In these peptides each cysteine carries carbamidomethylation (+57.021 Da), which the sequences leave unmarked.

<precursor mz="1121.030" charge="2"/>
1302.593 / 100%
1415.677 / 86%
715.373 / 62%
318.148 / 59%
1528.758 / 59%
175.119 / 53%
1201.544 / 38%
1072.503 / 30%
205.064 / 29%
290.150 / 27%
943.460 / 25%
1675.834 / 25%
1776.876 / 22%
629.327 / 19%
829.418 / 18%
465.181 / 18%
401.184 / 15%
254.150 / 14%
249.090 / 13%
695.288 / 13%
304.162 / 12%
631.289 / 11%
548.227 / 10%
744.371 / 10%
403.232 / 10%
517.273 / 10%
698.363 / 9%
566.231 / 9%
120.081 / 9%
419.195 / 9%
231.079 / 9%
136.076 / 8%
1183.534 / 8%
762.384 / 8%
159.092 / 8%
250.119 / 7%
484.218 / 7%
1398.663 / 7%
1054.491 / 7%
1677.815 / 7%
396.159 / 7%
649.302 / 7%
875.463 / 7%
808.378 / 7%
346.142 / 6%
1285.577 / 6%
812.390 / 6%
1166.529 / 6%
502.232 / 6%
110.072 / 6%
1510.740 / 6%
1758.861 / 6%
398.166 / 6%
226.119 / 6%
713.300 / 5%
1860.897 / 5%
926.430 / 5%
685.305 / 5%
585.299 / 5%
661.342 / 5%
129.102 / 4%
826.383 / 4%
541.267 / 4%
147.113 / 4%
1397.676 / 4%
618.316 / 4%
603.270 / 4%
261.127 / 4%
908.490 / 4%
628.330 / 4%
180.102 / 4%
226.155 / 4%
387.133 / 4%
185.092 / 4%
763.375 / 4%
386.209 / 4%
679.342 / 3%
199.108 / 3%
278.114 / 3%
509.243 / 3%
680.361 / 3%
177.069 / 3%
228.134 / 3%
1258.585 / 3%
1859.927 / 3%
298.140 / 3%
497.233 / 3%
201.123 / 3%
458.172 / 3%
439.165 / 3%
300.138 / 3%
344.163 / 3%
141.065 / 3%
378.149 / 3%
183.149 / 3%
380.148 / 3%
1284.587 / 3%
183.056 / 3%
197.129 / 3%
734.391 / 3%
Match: M[Oxidation]GLM[Oxidation]TFLLTEENNPTNLDR, 99%
Elemental formula: C94H153N25O34S2
Bond coverage: 16 of 18
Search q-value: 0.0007
Measured neutral mass: 2240.045 Da
Fragment annotation: {"F immonium": 120.081, "b2-CH4SO": 141.065, "y1": 175.119, "a2": 177.069, "internal PT": 199.108, "b2": 205.064, "internal NL": 228.134, "internal M[Oxidation]T-H2O": 231.079, "internal M[Oxidation]T": 249.090, "b3-CH4SO": 254.150, "internal LM[Oxidation]": 261.127, "b3-H2O": 300.138, "b3": 318.148, "internal M[Oxidation]TF-H2O": 378.149, "internal M[Oxidation]TF": 396.159, "b4-CH4SO": 401.184, "y3": 403.232, "internal GLM[Oxidation]T": 419.195, "b4": 465.181, "b5-CH4SO": 502.232, "internal LM[Oxidation]TF": 509.243, "y4": 517.273, "b5-H2O": 548.227, "b5": 566.231, "y5": 618.316, "b6-CH4SO": 649.302, "a6": 685.305, "b6-H2O": 695.288, "b6": 713.300, "y6": 715.373, "b7-CH4SO": 762.384, "b7-H2O": 808.378, "y7-NH3": 812.390, "b7": 826.383, "y7": 829.418, "y8-NH3": 926.430, "y8": 943.460, "y9-H2O": 1054.491, "y9": 1072.503, "y10-H2O": 1183.534, "y10": 1201.544, "y11-H2O": 1284.587, "y11-NH3": 1285.577, "y11": 1302.593, "y12-H2O": 1397.676, "y12": 1415.677, "y13-H2O": 1510.740, "y13": 1528.758, "y14": 1675.834, "y15-H2O": 1758.861, "y15": 1776.876}

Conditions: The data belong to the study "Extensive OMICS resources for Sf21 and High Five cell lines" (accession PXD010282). Species in the dataset: Spodoptera frugiperda and Trichoplusia ni. Enzymatic digestion was performed using trypsin. Fragment peaks have been charge-reduced to 1+ wherever their charge could be determined.